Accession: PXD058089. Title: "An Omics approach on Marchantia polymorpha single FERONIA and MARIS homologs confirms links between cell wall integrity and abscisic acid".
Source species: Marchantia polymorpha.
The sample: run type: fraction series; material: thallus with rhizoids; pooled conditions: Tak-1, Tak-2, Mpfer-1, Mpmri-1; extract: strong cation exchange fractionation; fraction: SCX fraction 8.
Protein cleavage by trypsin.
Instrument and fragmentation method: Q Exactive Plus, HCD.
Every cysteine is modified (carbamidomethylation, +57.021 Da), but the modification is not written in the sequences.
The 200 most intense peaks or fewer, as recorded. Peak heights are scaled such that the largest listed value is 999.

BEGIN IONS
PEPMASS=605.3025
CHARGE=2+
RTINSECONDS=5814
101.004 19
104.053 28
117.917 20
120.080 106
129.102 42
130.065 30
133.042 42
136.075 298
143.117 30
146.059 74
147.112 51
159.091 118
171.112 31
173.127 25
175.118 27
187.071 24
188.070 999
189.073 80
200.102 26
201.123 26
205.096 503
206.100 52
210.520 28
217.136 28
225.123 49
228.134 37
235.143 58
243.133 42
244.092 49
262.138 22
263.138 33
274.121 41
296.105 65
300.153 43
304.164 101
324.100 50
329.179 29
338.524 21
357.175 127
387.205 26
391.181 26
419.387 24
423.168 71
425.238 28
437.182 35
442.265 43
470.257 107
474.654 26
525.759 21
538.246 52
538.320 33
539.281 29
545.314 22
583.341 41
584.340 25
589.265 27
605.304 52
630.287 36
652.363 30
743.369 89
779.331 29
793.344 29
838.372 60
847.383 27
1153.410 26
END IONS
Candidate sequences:
- IGGELLCYVW [very high, 99%]
Modified residues: only the fixed ones | Calculated mass: 1208.5900 Da | Share of listed intensity explained: 42% | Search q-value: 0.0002 | Source protein: Small ribosomal subunit protein uS8c (rps8, P06362) | Residues the ladder does not order: I1-G2
Marked peaks:
y1	205.10
y2	304.16
b2	171.11
b3	228.13
b4	357.18
b5	470.26
b6	583.34
b7	743.37
a2	143.12
a4	329.18
a5	442.27
GGE internal	244.09
GEL internal	300.15
LLC internal	387.21
CYV internal	423.17
LCY internal	437.18
imm(C(cam))	133.04
imm(Y)	136.08
imm(W)	159.09
y1 isotope	206.10
b6 isotope	584.34